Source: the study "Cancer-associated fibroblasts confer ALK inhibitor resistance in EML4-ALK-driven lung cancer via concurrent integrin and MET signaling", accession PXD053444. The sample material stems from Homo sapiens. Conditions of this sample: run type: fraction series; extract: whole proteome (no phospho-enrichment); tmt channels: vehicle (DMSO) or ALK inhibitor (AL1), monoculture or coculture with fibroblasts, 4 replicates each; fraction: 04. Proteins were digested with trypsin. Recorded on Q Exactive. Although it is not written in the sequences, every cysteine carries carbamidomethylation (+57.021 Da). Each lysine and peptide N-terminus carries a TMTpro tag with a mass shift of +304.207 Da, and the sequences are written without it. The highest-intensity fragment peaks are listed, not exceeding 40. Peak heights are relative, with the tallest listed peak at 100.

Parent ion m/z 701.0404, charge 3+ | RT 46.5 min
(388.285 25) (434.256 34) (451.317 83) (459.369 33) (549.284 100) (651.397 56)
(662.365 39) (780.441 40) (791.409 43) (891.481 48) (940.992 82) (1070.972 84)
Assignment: EDIERM[Oxidation]VQEAEK (0.99)
Precursor error: -1.2 ppm | Protein's organism: Homo sapiens | Precursor neutral mass: 2100.099 Da
What each peak is:
  451.317 y1
  651.397 y3
  780.441 y4
  434.256 b1
  549.284 b2
  662.365 b3
  791.409 b4
  891.481 y5-NH3